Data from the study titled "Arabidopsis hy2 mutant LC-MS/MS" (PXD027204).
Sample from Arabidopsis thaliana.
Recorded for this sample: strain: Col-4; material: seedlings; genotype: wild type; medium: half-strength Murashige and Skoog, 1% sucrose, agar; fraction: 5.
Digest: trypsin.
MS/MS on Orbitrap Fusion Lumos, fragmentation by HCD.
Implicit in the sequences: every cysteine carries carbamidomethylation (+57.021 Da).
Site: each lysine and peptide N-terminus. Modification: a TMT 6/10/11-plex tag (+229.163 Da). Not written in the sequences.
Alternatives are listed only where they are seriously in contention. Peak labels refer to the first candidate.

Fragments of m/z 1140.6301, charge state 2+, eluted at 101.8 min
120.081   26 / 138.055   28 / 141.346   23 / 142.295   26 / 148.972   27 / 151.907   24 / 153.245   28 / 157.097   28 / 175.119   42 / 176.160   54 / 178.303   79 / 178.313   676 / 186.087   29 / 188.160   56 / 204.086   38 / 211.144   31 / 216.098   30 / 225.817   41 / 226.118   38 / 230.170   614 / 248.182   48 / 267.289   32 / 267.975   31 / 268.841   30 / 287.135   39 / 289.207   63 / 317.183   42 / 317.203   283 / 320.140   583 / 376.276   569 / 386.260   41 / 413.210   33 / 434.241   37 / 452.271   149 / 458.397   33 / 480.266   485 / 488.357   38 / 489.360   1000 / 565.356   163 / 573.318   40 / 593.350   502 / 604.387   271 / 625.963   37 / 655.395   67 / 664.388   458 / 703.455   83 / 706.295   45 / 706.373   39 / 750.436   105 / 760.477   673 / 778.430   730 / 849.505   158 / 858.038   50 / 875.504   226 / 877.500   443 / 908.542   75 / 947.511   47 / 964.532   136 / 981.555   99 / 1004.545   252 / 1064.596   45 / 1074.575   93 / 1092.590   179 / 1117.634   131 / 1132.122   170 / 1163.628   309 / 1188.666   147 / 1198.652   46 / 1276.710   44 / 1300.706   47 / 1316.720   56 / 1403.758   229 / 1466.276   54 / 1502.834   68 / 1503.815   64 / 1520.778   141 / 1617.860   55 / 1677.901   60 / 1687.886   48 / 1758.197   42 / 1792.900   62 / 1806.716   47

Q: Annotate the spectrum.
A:
y1	376.276
y2	489.360
y3	604.387
y4	703.455
y5	760.477
y6	875.504
y7	1004.545
y8	1117.634
y9	1188.666
y10	1316.720
y11	1403.758
y12	1502.834
b1	317.203
b2	480.266
b3	593.350
b4	664.388
b5	778.430
b6	877.500
b7	964.532
b8	1092.590
b9	1163.628
b10	1276.710
b12	1520.778
b7-NH3	947.511
b8-H2O	1074.575
a1	289.207
a2	452.271
a3	565.356
a5	750.436
a6	849.505
a8	1064.596
precursor-NH3++	1132.122
GV internal	157.097
AN internal	186.087
SQ internal	216.098
SQA internal	287.135
intact tag	230.170

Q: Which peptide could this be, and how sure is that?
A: SYLANVSQAIEDGVDIK (confidence 99%)

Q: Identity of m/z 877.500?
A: The m/z 877.500 peak is b6, meaning the first 6 residues (SYLANV), charge 1+.

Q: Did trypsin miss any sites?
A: No.